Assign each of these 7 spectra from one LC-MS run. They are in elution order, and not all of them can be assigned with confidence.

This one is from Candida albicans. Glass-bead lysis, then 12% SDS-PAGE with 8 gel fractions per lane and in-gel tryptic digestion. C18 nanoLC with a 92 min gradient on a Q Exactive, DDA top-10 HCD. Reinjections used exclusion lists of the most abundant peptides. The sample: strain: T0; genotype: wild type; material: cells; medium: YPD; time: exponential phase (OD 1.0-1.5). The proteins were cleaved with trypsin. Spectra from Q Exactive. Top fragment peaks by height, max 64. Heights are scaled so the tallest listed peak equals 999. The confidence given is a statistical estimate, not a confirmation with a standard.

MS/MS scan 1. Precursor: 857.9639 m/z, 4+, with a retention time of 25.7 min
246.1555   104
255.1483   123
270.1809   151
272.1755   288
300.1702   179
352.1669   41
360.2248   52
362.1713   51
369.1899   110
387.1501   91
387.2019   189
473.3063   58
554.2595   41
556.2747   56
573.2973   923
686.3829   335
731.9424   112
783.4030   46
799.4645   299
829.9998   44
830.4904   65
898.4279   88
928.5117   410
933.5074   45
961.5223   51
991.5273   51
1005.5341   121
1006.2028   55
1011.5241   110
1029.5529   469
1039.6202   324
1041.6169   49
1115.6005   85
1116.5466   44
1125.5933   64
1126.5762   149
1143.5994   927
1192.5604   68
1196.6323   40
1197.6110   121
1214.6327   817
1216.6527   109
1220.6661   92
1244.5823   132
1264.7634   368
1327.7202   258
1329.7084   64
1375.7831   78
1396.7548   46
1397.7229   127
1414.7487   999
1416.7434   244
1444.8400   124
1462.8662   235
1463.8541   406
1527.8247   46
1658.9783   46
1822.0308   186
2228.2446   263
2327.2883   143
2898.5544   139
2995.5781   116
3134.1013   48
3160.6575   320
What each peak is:
y3: 360.2248
y4: 473.3063
y9: 1039.6202
y11: 1264.7634
y13: 1462.8662
y13(2+): 731.9424
y15: 1658.9783
y15(2+): 829.9998
y16: 1822.0308
y19: 2228.2446
y20: 2327.2883
b3: 270.1809
y13-18: 1444.8400
y27-17: 2995.5781
Proposed peptide: AVVFDTNGGQLVYKDYPVPTPKPNELLINVK - 90%
Precursor error: -3.7 ppm
Cleavages seen: 10 of 30
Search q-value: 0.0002
Protein: alcohol dehydrogenase (ADH2, A0A8H6EZS6)
Species: Candida albicans
Likely also present: WLSLANTELLPTEAR/2 at m/z 857.46, with y2 246.1555, b2 300.1702, b3 387.2019, y5 573.2973, y6 686.3829, y7 799.4645, y8 928.5117, y9 1029.5529, y10 1143.5994, y11 1214.6327, y12 1327.7202, y13 1414.7487

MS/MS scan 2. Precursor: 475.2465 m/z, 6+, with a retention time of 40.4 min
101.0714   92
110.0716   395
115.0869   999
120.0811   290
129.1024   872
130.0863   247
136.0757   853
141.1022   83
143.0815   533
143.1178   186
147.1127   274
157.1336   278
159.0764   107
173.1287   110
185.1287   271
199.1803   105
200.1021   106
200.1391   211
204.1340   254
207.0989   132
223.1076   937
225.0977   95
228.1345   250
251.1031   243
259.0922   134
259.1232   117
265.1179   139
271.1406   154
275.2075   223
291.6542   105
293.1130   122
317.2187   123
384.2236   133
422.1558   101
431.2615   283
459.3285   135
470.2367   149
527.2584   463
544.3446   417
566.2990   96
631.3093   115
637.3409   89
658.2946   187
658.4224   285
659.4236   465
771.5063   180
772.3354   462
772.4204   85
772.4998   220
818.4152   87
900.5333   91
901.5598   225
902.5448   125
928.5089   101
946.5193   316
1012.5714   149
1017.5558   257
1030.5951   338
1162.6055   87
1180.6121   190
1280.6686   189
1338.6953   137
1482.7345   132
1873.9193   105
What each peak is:
y1: 147.1127
y9: 946.5193
y10: 1017.5558
y11: 1180.6121
y13: 1338.6953
b2: 185.1287
y1-18: 129.1024
y1-17: 130.0863
y9-18: 928.5089
y11-18: 1162.6055
a2: 157.1336
imm. H: 110.0716
imm. Y: 136.0757
imm. K(ac): 143.1178
Proposed peptide: LAAPSHWM[Oxidation]LDK[Acetyl]LSGTYAPRPSAGPHK - 45%; or [Acetyl]-LAAPSHWM[Oxidation]LDKLSGTYAPRPSAGPHK - 15%
Localization is not certain.

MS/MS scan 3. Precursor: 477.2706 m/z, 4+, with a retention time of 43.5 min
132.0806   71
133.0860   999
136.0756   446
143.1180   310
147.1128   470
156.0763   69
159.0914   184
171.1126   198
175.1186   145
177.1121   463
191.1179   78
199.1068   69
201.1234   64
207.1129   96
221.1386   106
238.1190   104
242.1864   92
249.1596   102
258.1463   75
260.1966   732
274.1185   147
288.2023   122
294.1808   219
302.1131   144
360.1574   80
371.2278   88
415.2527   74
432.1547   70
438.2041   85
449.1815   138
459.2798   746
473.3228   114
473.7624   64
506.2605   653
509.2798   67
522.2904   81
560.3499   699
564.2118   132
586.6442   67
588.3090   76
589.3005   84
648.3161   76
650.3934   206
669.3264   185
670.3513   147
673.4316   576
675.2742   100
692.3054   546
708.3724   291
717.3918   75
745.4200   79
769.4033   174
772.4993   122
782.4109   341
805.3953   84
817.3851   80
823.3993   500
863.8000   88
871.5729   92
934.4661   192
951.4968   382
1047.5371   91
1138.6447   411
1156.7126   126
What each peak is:
y1: 175.1186
y2: 288.2023
y4: 473.3228
y5: 560.3499
y6: 673.4316
y7: 772.4993
y8: 871.5729
y11: 1156.7126
b15-18(2+): 708.3724
a2: 191.1179
Proposed peptide: FAM[Oxidation]GAGAKGVEVVISGKLR - 90%
Precursor error: +1.4 ppm
Cleavages seen: 8 of 18
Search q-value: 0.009
Protein: Small ribosomal subunit protein uS3 (RPS3, A0A1D8PSV5)
Species: Candida albicans

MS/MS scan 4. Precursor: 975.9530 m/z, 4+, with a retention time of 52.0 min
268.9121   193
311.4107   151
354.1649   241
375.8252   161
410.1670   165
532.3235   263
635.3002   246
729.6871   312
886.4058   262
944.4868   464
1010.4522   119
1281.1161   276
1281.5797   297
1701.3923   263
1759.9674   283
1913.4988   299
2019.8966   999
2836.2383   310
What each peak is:
y4: 532.3235
y16(2+): 886.4058
y18: 2019.8966
y18(2+): 1010.4522
b3-17: 354.1649
Proposed peptide: QELANDNNKNVTPNSEITFSSSSSSSSYHENPFLR - 60%

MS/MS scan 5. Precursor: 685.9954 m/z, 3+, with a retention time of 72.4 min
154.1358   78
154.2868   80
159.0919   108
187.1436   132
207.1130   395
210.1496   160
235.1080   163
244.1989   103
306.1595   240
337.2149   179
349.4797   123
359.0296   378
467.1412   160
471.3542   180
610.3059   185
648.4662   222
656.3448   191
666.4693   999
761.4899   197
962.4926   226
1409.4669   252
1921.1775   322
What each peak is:
y2: 306.1595
y8: 962.4926
b2: 235.1080
a2: 207.1130
Proposed peptide: SFVIDEC[Carbamidomethyl]DKVLESIDMR - 60%

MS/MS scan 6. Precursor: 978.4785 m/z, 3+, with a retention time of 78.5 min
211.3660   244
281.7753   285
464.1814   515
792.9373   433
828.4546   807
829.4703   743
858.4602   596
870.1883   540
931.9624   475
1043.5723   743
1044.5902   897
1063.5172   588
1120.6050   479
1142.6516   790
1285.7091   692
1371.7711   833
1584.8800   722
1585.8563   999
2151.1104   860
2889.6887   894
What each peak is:
y8: 828.4546
y10: 1043.5723
y11: 1142.6516
y14: 1371.7711
y17: 1584.8800
y17(2+): 792.9373
y18(2+): 858.4602
y19(2+): 931.9624
Proposed peptide: VDSNFFVDFM[Oxidation]MGGVSAAVSKTAAAPIER - 80%; or VDSNFFVDFMM[Oxidation]GGVSAAVSKTAAAPIER - 5%
Localization is not certain.
Protein: ADP/ATP translocase (PET9, Q5A516)
Species: Candida albicans

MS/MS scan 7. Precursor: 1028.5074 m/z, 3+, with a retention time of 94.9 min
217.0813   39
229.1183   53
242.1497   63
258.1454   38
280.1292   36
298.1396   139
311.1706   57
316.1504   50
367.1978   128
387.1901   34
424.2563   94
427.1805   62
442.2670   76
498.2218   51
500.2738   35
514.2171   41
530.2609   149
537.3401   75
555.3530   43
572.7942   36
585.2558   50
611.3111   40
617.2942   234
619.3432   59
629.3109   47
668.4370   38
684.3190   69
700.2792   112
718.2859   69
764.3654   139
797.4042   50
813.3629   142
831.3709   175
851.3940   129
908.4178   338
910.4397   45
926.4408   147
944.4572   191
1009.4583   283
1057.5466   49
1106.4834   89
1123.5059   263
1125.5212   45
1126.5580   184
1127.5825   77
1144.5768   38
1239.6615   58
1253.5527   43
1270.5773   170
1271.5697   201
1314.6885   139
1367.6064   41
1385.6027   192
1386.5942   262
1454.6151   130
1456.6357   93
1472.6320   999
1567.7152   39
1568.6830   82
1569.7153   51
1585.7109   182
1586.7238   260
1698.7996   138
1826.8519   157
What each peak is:
y3: 367.1978
y4: 530.2609
y5: 617.2942
y6: 764.3654
y7: 851.3940
y8: 908.4178
y9: 1009.4583
y10: 1123.5059
y11: 1270.5773
y12: 1385.6027
y13: 1472.6320
y14: 1585.7109
y15: 1698.7996
y17: 1826.8519
b2: 217.0813
b3: 316.1504
b7: 718.2859
b8: 831.3709
b9: 944.4572
b10: 1057.5466
b11: 1144.5768
b13: 1314.6885
y10-17: 1106.4834
y11-17: 1253.5527
y12-18: 1367.6064
y13-18: 1454.6151
y14-18: 1567.7152
y14-17: 1568.6830
b3-18: 298.1396
b4-18: 427.1805
b5-18: 514.2171
b6-18: 585.2558
b7-18: 700.2792
b8-18: 813.3629
b9-18: 926.4408
b11-18: 1126.5580
b12-18: 1239.6615
internal-VE: 229.1183
internal-IGA: 242.1497
internal-SIG: 258.1454
internal-VESA: 387.1901
y11 iso1: 1271.5697
y12 iso1: 1386.5942
y14 iso1: 1586.7238
Proposed peptide: ESVESADLILSIGALLSDFNTGSFSYGYK - 99%
Precursor error: -0.6 ppm
Cleavages seen: 22 of 28
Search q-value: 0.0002
Protein: Pyruvate decarboxylase (PDC11, P83779)
Species: Candida albicans